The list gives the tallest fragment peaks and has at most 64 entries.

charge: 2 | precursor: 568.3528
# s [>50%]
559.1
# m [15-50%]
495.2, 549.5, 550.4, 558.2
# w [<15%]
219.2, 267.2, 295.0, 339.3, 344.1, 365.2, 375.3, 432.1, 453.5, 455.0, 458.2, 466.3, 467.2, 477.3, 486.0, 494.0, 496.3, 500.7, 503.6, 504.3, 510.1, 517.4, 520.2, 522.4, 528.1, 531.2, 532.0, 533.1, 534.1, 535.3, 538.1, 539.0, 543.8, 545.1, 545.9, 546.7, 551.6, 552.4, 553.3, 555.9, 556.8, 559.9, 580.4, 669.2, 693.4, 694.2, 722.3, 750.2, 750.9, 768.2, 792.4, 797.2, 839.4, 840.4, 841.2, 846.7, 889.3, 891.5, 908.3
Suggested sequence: MLVVLLQGTR[Label:13C(6)]
Confidence: 99%
Modified residues: a heavy SILAC label on R10; Monoisotopic mass: 1134.6890 Da; Error: +1.8 ppm; Bonds covered: 6 of 9; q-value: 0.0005; Order taken from the database: M1-L2, G8-R10
Annotation: 559.1 = parent-H2O++, 693.4 = y6, 797.2 = b7, 792.4 = y7, 467.2 = y4, 580.4 = y5, 339.3 = y3, 891.5 = y8, 669.2 = b6, 694.2 = y6 M+1, 344.1 = b3

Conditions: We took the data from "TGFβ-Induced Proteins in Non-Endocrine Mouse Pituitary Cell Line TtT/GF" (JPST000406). Organism of origin: Mus musculus. TtT/GF cells SILAC-labelled (light Arg/Lys vs 13C6 Arg/Lys); vehicle (light) mixed with TGFβ or SB431542 (heavy) samples; proteins fractionated into about 24 fractions; LC-MS/MS on LTQ Orbitrap. The sample: strain: TtT/GF; material: cultured cells; silac mix: vehicle (light) and SB431542 TGFβ receptor I inhibitor (heavy); fraction: fraction 21. Enzymatic digestion was performed using trypsin. The mass spectrometer was LTQ Orbitrap. Fragment m/z values are accurate only to about 0.5.